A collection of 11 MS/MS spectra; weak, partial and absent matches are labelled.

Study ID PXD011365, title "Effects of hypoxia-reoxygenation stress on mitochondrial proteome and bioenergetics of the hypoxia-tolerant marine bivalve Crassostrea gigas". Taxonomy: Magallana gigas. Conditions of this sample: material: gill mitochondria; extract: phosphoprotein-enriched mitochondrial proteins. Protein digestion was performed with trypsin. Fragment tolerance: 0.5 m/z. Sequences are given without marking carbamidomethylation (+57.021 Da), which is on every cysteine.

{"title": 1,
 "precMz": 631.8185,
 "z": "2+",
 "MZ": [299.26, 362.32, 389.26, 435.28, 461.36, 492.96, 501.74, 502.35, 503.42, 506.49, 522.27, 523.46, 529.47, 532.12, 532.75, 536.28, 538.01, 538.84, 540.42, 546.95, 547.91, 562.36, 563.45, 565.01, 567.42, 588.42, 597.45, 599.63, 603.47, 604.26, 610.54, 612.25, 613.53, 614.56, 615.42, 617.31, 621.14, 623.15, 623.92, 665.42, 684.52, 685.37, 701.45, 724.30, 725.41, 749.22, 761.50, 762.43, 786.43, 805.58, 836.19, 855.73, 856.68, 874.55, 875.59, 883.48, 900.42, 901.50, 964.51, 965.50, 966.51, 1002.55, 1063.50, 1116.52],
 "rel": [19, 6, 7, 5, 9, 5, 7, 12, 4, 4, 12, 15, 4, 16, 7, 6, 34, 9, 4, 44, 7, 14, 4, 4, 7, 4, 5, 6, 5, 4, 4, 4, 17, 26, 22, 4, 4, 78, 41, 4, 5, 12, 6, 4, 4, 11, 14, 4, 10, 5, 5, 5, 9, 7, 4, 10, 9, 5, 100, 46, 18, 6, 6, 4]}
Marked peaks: 362.32 = y3, 461.36 = y4, 562.36 = y5, 761.50 = y7, 874.55 = y8, 1002.55 = y9, 389.26 = b3, 502.35 = b4, 701.45 = b6, 1116.52 = b10, 856.68 = y8-H2O, 612.25 = b5-H2O, 883.48 = b8-H2O, 623.15 = p-H2O^2, 503.42 = b4 iso1, 563.45 = y5 iso1, 762.43 = y7 iso1, 875.59 = y8 iso1
Rank 1: MEQLQATVQSK
P(correct): 90%
Formula: C52H91N15O19S; Precursor mass error: -8.9 ppm

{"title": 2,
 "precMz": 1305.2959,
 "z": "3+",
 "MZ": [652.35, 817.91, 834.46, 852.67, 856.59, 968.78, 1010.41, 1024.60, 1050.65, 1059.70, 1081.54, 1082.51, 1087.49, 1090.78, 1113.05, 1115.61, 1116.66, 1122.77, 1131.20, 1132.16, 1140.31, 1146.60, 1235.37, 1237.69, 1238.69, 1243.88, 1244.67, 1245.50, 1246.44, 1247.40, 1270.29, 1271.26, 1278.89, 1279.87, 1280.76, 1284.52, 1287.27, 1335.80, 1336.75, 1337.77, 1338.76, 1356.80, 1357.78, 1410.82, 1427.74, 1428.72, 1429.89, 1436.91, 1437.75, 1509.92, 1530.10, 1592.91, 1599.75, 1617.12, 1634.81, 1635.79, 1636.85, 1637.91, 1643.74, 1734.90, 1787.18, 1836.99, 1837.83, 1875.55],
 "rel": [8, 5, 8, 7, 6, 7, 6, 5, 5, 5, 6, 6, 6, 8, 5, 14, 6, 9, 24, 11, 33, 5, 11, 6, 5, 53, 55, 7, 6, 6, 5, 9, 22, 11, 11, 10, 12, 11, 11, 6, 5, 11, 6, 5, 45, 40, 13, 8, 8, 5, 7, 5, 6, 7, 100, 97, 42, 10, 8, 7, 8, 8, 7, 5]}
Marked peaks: 1115.61 = y10, 1335.80 = y12, 1634.81 = y15, 817.91 = y15^2, 1243.88 = y22^2, 856.59 = b8, 1356.80 = b13, 1427.74 = b14, 1090.78 = b20^2, 1140.31 = b21^2, 1270.29 = y23-H2O^2, 1024.60 = b10-H2O, 1410.82 = b14-NH3, 1081.54 = b20-H2O^2, 1280.76 = b24-H2O^2, 1116.66 = y10 iso1, 1336.75 = y12 iso1, 1357.78 = b13 iso1, 1428.72 = b14 iso1, 1635.79 = y15 iso1
Rank 1: LQTGEVVESVKDAAPEFYDTVPTTGYFYSGANTEVK with an M+1 precursor
P(correct): 85%
Next best: LQTGEVVESVKDAAPEFYDTVPTTGYFYSGAN(+0.98)TEVK (5%)
Formula: C176H262N40O61

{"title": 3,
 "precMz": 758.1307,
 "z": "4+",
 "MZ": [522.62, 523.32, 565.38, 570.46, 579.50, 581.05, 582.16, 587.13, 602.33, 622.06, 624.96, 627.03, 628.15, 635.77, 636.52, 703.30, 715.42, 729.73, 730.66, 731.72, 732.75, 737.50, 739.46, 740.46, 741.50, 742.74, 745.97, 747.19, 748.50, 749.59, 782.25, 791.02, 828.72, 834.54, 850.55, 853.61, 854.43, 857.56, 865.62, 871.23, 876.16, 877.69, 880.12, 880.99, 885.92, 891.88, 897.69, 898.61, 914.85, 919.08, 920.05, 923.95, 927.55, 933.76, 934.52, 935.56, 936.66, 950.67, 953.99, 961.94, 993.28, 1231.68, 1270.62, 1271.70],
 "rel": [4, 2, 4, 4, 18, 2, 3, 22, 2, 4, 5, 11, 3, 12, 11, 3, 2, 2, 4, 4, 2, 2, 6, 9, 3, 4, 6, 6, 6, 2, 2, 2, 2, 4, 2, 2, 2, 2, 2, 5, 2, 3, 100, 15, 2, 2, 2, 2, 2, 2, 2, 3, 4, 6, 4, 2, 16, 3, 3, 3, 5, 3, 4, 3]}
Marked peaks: 834.54 = y7, 880.12 = y15^2, 587.13 = y15^3, 936.66 = y16^2, 523.32 = b5, 737.50 = b7, 579.50 = b10^2, 1270.62 = b11, 635.77 = b11^2, 627.03 = b11-H2O^2
Rank 1: TGQHVLTCFLLPQQGFHTESMENLLK with an M+1 precursor
P(correct): 98%
Formula: C134H210N36O40S2

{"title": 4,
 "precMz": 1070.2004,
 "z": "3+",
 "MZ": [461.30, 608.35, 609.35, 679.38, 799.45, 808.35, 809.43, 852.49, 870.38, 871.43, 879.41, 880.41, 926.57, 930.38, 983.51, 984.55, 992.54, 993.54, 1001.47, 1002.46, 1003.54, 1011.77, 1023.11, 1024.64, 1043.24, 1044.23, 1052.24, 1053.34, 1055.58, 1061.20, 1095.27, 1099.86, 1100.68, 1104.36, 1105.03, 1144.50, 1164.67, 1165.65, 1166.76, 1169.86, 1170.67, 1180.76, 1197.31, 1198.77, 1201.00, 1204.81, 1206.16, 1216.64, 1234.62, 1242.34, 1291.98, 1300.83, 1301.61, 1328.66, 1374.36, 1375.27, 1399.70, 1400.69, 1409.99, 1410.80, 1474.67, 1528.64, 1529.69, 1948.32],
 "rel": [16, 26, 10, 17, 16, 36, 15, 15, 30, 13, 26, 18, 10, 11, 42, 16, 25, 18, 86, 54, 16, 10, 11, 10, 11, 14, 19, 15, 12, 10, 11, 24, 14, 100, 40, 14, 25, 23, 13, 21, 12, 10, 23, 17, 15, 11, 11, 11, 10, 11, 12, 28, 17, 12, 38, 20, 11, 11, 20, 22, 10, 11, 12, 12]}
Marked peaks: 461.30 = y4, 608.35 = y5, 679.38 = y6, 808.35 = y7, 879.41 = y8, 992.54 = y9, 1164.67 = y11, 1104.36 = y21^2, 799.45 = b8, 870.38 = b9, 1001.47 = b10, 1023.11 = b20^2, 1201.00 = b24^2, 1374.36 = b27^2, 1474.67 = b29^2, 852.49 = b9-H2O, 609.35 = y5 iso1, 809.43 = y7 iso1, 871.43 = b9 iso1, 880.41 = y8 iso1, 993.54 = y9 iso1, 1002.46 = b10 iso1
Rank 1: ALGSLEEVAMPQN(+0.98)GIYAEGITALAEAFAENK
P(correct): 80%
Next best: ALGSLEEVAMPQNGIYAEGITALAEAFAENK with an M+1 precursor (5%)

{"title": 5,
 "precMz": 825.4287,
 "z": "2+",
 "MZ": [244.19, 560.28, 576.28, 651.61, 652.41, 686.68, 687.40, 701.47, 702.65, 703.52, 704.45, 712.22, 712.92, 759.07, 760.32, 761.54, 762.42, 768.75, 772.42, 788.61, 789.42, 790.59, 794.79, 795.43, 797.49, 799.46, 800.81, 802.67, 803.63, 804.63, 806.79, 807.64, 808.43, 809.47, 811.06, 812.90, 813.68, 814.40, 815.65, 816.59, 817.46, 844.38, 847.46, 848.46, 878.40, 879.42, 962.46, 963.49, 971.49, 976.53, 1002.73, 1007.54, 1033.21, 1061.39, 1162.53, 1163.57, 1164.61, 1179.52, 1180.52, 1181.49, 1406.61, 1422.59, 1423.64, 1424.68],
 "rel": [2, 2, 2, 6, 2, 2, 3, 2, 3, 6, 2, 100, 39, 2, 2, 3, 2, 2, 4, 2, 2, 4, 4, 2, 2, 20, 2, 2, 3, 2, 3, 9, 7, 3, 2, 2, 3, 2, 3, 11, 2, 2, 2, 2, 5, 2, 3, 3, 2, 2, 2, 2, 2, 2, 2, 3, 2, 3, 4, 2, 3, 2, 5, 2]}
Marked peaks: 244.19 = y2, 560.28 = y5, 847.46 = y8, 962.46 = y9, 1422.59 = y13, 712.22 = y13^2, 687.40 = b6, 976.53 = b9
Rank 1: IIPYSIDSSLSNDPK with an M+1 precursor
P(correct): 98%
Formula: C73H117N17O26

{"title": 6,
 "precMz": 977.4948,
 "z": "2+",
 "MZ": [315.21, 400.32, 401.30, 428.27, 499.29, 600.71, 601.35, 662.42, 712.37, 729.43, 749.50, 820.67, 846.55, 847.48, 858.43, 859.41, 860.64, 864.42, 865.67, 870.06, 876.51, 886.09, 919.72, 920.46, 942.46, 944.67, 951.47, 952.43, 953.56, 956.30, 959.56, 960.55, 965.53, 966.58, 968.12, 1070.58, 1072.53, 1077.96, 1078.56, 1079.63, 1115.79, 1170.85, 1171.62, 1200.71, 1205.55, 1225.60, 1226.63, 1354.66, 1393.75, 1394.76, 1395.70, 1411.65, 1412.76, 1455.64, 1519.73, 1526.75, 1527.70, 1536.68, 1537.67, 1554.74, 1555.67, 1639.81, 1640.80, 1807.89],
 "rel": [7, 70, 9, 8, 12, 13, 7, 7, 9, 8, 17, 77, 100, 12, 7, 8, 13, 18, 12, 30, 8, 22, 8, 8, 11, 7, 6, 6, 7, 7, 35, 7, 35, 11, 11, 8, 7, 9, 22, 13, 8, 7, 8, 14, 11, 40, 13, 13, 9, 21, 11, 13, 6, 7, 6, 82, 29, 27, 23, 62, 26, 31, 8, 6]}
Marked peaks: 400.32 = y4, 499.29 = y5, 662.42 = y6, 749.50 = y7, 864.42 = y8, 965.53 = y9, 1078.56 = y10, 1225.60 = y11, 1354.66 = y12, 1411.65 = y13, 1526.75 = y14, 1639.81 = y15, 820.67 = y15^2, 870.06 = y16^2, 920.46 = y17^2, 315.21 = b3, 428.27 = b4, 729.43 = b7, 876.51 = b8, 1205.55 = b11, 1455.64 = b13, 1554.74 = b14, 1807.89 = b17, 1393.75 = y13-H2O, 1394.76 = y13-NH3, 712.37 = b7-NH3, 858.43 = b8-H2O, 859.41 = b8-NH3, 1072.53 = b10-H2O, 1536.68 = b14-H2O, 401.30 = y4 iso1, 966.58 = y9 iso1, 1079.63 = y10 iso1, 1226.63 = y11 iso1, 1395.70 = y13-NH3 iso1, 1412.76 = y13 iso1, 1527.70 = y14 iso1, 1555.67 = b14 iso1, 1640.80 = y15 iso1
Rank 1: NTVLN(+0.98)GEFLTDSYVPGVK
P(correct): 98%
Formula: C88H136N20O30; Precursor mass error: +1.0 ppm

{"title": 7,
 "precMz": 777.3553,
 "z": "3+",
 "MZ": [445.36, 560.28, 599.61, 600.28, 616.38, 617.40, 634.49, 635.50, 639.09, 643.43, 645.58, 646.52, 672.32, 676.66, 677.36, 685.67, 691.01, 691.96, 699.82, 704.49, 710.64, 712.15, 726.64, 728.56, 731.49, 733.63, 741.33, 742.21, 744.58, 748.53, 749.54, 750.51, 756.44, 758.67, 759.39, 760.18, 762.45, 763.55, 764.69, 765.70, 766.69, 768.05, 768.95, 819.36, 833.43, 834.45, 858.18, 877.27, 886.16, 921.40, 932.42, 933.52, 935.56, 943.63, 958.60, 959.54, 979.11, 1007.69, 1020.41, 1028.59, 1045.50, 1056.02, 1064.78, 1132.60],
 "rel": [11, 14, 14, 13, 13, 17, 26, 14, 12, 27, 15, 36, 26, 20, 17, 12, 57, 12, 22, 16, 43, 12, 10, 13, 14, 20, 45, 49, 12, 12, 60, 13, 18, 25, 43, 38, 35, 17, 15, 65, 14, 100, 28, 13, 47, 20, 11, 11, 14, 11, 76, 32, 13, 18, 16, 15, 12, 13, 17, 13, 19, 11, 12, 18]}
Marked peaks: 445.36 = y4, 560.28 = y5, 762.45 = y7, 833.43 = y8, 1045.50 = y10, 1132.60 = y11, 921.40 = y16^2, 1007.69 = y18^2, 710.64 = y19^3, 617.40 = b6, 643.43 = b11^2, 749.54 = b13^2, 886.16 = b16^2, 943.63 = b17^2, 691.01 = b12-H2O^2 or y13-H2O^2, 699.82 = b12^2 or y13^2, 932.42 = y9 or b8, 979.11 = b18^2 or y17^2, 1028.59 = b19^2 or y10-NH3, 763.55 = y7 iso1, 834.45 = y8 iso1
Rank 1: SNN(+0.98)GDKWEEHSIVASDDAVQK
P(correct): 80%
Next best: SN(+0.98)NGDKWEEHSIVASDDAVQK (15%)

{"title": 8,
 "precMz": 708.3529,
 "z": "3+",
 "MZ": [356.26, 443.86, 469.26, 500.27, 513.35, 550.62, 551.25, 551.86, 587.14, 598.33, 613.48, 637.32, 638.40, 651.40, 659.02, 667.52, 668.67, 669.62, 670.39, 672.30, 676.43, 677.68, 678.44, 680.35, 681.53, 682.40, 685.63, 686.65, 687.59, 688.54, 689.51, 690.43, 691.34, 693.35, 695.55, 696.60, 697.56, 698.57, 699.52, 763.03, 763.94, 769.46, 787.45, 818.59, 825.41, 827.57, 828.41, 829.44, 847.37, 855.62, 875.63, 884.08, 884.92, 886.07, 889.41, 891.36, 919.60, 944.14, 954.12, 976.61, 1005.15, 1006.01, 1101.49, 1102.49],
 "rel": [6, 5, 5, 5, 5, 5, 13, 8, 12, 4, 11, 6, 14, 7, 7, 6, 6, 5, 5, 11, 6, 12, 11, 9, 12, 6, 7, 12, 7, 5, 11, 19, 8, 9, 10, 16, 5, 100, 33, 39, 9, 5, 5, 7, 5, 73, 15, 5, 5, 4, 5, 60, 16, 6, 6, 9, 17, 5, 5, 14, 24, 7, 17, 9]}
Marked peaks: 500.27 = y5, 637.32 = y6, 763.03 = y14^2, 827.57 = y15^2, 884.08 = y16^2, 919.60 = y17^2, 976.61 = y18^2, 1005.15 = y19^2, 356.26 = b4, 469.26 = b5, 598.33 = b6, 686.65 = b13^2, 680.35 = b7-NH3, 613.48 = y11^2 or y17^3, 677.68 = y12^2 or b13-H2O^2
Rank 1: IGNALEVAESIDCLHGNGPR with an M+1 precursor
P(correct): 99%
Formula: C88H144N28O31S

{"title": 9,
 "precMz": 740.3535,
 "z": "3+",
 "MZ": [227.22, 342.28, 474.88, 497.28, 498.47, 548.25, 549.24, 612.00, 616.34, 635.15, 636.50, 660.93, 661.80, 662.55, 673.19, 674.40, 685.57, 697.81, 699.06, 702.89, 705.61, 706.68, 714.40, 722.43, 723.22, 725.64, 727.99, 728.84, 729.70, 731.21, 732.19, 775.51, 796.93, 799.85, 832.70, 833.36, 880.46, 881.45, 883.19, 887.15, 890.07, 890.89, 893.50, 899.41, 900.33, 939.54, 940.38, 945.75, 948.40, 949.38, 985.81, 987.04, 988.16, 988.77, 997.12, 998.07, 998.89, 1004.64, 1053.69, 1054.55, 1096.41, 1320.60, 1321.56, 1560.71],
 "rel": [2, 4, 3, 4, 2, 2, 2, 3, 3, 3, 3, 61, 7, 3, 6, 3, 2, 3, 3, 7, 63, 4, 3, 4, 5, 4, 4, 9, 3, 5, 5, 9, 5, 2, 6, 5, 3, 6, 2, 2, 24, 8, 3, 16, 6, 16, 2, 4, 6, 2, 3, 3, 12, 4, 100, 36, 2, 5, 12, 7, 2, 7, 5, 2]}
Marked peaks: 948.40 = y9, 474.88 = y9^2, 548.25 = y10^2, 1320.60 = y12, 660.93 = y12^2, 775.51 = y14^2, 890.07 = y16^2, 939.54 = y17^2, 997.12 = y18^2, 1053.69 = y19^2, 227.22 = b2, 342.28 = b3, 899.41 = b8, 893.50 = b16^2, 988.16 = y18-H2O^2, 900.33 = b8 iso1, 949.38 = y9 iso1, 1321.56 = y12 iso1
Rank 1: ILDVNDNDPKFPTNSN(+0.98)GETK
P(correct): 85%
Next best: ILDVNDNDPKFPTN(+0.98)SNGETK (10%)
Formula: C94H147N25O37; Precursor mass error: -0.1 ppm

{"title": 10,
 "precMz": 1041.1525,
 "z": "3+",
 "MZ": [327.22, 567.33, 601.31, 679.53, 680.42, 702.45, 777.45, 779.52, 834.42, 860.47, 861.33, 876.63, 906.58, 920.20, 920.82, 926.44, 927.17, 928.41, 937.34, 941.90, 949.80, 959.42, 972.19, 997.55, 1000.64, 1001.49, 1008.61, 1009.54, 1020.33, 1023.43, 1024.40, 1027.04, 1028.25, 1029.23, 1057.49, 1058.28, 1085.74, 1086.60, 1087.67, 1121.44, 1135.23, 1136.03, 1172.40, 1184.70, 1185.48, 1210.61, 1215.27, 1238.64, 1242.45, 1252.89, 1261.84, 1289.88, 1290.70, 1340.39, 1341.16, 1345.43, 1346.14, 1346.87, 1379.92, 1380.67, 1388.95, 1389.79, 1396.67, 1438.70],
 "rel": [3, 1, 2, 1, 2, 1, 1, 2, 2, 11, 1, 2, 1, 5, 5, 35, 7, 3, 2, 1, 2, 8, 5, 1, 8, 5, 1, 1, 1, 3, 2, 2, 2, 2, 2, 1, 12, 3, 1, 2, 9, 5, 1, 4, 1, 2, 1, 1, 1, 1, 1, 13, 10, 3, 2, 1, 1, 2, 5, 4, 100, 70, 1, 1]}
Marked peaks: 937.34 = y7, 972.19 = y16^2, 1000.64 = y17^2, 1085.74 = y19^2, 1135.23 = y20^2, 1184.70 = y21^2, 1289.88 = y23^2, 860.47 = y23^3, 1340.39 = y24^2, 1388.95 = y25^2, 926.44 = y25^3, 959.42 = y26^3, 327.22 = b4-H2O
Rank 1: SGTVPTPLVVGLGSACEVAMQEM(+15.99)EYDHAR with an M+1 precursor
P(correct): 70%
Next best: SGTVPTPLVVGLGSACEVAM(+15.99)QEMEYDHAR with an M+1 precursor (15%)

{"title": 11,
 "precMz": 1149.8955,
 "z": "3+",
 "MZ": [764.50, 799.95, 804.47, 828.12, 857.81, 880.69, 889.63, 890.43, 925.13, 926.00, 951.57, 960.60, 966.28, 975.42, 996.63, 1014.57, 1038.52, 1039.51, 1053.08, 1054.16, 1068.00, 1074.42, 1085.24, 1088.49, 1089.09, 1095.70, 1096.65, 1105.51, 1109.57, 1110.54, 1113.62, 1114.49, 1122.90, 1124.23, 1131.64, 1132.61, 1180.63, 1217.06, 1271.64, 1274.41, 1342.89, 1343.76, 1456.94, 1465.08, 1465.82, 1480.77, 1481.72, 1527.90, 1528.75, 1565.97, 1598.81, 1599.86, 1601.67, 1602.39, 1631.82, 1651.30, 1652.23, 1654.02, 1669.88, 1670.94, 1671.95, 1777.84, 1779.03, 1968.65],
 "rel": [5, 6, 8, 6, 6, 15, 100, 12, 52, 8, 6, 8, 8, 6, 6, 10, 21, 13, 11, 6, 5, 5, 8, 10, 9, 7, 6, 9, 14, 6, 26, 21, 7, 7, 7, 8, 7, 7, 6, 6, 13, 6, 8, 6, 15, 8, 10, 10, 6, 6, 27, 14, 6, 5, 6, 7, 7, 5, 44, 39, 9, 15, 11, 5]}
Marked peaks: 804.47 = y7, 1038.52 = y9, 1109.57 = y10, 1180.63 = y11, 1480.77 = y14, 1777.84 = y17, 889.63 = y17^2, 925.13 = y18^2, 960.60 = y19^2, 1053.08 = y21^2, 1088.49 = y22^2, 1124.23 = y23^2, 1217.06 = y25^2, 1014.57 = b9, 1113.62 = b10, 1271.64 = b12, 1527.90 = b15, 1598.81 = b16, 1669.88 = b17, 1565.97 = b31^2, 880.69 = y17-H2O^2, 1095.70 = b10-H2O, 1039.51 = y9 iso1, 1110.54 = y10 iso1, 1114.49 = b10 iso1, 1481.72 = y14 iso1, 1528.75 = b15 iso1, 1599.86 = b16 iso1, 1670.94 = b17 iso1, 1779.03 = y17 iso1
Rank 1: EFIQPASQLVSAANAAAPTVGDQAASM(+15.99)NMNQAVK with an M+1 precursor
P(correct): 85%
Next best: EFIQPASQLVSAANAAAPTVGDQAASMNM(+15.99)NQAVK with an M+1 precursor (15%)
Formula: C145H236N42O51S2